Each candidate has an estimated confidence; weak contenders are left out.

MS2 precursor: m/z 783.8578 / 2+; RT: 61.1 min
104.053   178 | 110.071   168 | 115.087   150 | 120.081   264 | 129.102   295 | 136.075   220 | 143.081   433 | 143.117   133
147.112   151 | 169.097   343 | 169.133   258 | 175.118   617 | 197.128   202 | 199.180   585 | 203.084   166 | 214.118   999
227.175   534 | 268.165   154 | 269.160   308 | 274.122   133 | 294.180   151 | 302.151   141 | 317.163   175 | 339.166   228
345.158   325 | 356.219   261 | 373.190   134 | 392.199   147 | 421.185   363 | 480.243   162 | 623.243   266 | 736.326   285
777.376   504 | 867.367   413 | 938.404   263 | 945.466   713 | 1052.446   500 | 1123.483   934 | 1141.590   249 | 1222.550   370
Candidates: {"AAAMVANAMLSDMDR": 0.99}
Modified residues: none | Precursor mass error: +0.7 ppm | Intensity explained: 53% | Backbone bonds with an ion: 11 of 14 | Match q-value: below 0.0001
Assigned peaks:
- M immonium, 104.053
- a(2), 115.087
- b(2), 143.081
- y(1), 175.118
- int(AM), 203.084
- b(3), 214.118
- int(AAM), 274.122
- int(AMV), 302.151
- a(4), 317.163
- b(4), 345.158
- int(AAMV), 373.190
- y(3), 421.185
- y(5), 623.243
- y(6), 736.326
- y(7), 867.367
- y(8), 938.404
- y(9), 1052.446
- y(10), 1123.483
- y(11), 1222.550

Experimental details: Organism: Drosophila melanogaster. For digestion, trypsin was used. Acquisition: HCD on Q Exactive.